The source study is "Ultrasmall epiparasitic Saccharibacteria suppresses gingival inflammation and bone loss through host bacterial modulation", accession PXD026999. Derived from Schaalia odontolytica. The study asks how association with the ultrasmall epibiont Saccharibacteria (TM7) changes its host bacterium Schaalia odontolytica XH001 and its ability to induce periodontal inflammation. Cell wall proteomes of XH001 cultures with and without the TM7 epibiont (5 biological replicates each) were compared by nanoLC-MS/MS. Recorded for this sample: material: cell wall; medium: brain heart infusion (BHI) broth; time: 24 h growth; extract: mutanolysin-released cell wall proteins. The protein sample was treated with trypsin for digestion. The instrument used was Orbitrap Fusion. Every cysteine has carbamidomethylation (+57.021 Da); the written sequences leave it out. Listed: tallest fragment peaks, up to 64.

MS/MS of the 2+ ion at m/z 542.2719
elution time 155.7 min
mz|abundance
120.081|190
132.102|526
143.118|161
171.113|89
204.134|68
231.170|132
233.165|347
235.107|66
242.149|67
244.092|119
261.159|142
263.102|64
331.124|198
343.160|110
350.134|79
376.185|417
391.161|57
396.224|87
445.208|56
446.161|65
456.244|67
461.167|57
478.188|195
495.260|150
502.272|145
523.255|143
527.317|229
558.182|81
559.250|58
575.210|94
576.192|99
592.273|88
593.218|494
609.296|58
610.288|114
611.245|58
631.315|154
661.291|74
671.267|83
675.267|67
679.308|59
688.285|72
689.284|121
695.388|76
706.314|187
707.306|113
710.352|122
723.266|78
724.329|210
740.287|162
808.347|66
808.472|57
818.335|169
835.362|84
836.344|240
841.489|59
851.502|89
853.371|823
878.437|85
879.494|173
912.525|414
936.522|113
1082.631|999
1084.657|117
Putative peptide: FIDFSNEVL
ID confidence: 99%
PTMs: none
Mass error: +0.8 ppm
Intensity explained: 43%
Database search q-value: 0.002
Protein's organism: Schaalia odontolytica
Termini: one end was not made by the enzyme
Order not shown by the fragments: F1-I2
Peak identities: y1 = 132.102; y2 = 231.170; b2 = 261.159; b3 = 376.185; b4 = 523.255; b5 = 610.288; b6 = 724.329; b7 = 853.371; y4-H2O = 456.244; b5-H2O = 592.273; b6-H2O = 706.314; b6-NH3 = 707.306; b7-H2O = 835.362; b7-NH3 = 836.344; a2 = 233.165; a4 = 495.260; int SNE = 331.124; int NEV = 343.160; int DFS = 350.134; imm(F) = 120.081